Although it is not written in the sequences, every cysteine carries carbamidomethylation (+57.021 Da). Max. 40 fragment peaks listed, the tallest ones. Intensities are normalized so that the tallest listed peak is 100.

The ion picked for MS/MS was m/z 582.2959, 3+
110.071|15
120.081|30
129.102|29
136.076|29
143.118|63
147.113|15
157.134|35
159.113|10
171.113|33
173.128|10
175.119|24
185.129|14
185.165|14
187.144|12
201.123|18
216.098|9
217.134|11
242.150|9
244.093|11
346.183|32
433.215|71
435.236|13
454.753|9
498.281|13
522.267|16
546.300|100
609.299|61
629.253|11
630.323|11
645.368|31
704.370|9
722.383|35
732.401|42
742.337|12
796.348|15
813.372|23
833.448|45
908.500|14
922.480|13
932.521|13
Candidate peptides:
1. AVNDNDLAVTSVLSGNR (prob. 99%)
Calculated monoisotopic mass: 1743.8751 Da; Mass error: -5.3 ppm; Matched intensity: 60%; Cleavages seen: 11 of 16; Source protein: Aconitate hydratase (acnA, A0ABY3H1X5); Location: 530-546; Precursor neutral mass: 1743.866 Da
Ion assignments: y1 (175.119), y3 (346.183), y4 (433.215), y5 (546.300), y6 (645.368), y7 (732.401), y8 (833.448), y9 (932.521), b2 (171.113), b6 (629.253), b7 (742.337), b8 (813.372), b8-NH3 (796.348), a2 (143.118), int LA-CO (157.134), int VT-CO (173.128), int LA (185.129), int VT (201.123)

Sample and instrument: The protein sample was treated with trypsin for digestion. The spectra come from Orbitrap Exploris 480, and fragmentation was by HCD.